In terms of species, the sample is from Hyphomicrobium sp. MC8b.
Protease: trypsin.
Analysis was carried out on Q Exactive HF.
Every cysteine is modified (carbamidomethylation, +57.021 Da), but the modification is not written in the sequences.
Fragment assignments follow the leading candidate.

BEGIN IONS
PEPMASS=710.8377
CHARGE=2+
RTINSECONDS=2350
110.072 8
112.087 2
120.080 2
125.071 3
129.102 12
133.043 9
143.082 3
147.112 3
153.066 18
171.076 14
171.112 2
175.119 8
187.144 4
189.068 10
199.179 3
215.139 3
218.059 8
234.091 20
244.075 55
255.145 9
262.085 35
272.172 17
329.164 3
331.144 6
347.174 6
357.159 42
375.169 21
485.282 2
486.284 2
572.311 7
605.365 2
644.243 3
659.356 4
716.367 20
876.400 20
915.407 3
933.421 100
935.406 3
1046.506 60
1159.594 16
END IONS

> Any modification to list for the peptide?
No reportable modification.

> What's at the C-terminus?
It is arginine (R).

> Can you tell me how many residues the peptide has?
Residues: 14.

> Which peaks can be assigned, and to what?
y1 +R (175.12); y2 +P (272.17); y5 +GGV (485.28); y6 +S (572.31); y8 +GS (716.37); y9 +C (876.40); y10 +G (933.42); y11 +L (1046.51); y12 +I (1159.59); b2 +CT (262.09); b3 +I (375.17); y2-NH3 (255.15); y10-H2O (915.41); b2-H2O (244.08); b3-H2O (357.16); a1 (133.04); a2 (234.09); a3 (347.17); internal-LG (171.11); internal-TI-CO (187.14); internal-TI (215.14); internal-GC (218.06); internal-LGC (331.14); immonium R-NH3 (112.09)

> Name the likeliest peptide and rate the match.
  CTILGCGSSGGVPR (confidence 0.99)

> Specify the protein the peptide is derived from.
Phosphoribosyl 1,2-cyclic phosphate phosphodiesterase (SAMN04488557_3976, A0A1I7NWG8, Hyphomicrobium facile), residues 5 to 18; number of other genes with the same peptide: 1.

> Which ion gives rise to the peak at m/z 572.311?
The peak at m/z 572.311 is assigned to y6, which represents the last 6 residues (SGGVPR), charge 1+.

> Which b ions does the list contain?
b2 and b3.

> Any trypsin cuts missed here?
No site was missed.